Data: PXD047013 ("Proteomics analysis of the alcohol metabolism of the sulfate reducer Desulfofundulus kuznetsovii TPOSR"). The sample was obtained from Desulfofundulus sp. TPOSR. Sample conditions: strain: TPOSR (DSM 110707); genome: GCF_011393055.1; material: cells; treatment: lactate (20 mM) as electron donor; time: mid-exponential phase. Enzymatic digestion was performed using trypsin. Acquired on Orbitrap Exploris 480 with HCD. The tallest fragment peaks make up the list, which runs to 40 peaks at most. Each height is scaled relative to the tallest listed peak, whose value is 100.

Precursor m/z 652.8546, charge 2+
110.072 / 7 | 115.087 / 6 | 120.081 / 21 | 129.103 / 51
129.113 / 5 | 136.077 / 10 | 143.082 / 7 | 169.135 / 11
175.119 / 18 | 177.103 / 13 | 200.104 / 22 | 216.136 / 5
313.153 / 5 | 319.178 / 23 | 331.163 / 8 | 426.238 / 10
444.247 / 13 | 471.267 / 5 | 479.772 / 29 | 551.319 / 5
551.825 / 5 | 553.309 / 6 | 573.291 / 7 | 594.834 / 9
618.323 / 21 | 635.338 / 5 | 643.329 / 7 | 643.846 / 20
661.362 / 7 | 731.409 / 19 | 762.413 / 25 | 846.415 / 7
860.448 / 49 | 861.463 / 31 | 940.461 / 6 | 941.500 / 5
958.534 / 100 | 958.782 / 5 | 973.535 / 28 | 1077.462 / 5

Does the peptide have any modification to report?
None.

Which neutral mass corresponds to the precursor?
1303.695 Da, found by subtracting 1.00728 from the m/z and multiplying the difference by 2.

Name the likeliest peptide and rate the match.
AAGFPVTQATVSR
Probability: 0.99
Also possible: n/a

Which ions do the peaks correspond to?
m/z 115.087: a(2)
m/z 120.081: Imm-F
m/z 129.113: Imm-R
m/z 143.082: b(2)
m/z 175.119: y(1)
m/z 200.104: b(3)
m/z 426.238: internal PVTQ
m/z 479.772: y(9)++
m/z 553.309: y(10)++
m/z 643.846: precursor-H2O++
m/z 661.362: y(6)
m/z 762.413: y(7)
m/z 941.500: y(9)-NH3
m/z 958.534: y(9)

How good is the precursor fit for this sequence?
Error +4.7 ppm vs. calculated m/z 652.8515.

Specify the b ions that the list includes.
b2 and b3.

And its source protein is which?
Arginine repressor (argR, A0A1M6I6K6, Desulfofundulus thermosubterraneus), residues 30 to 42.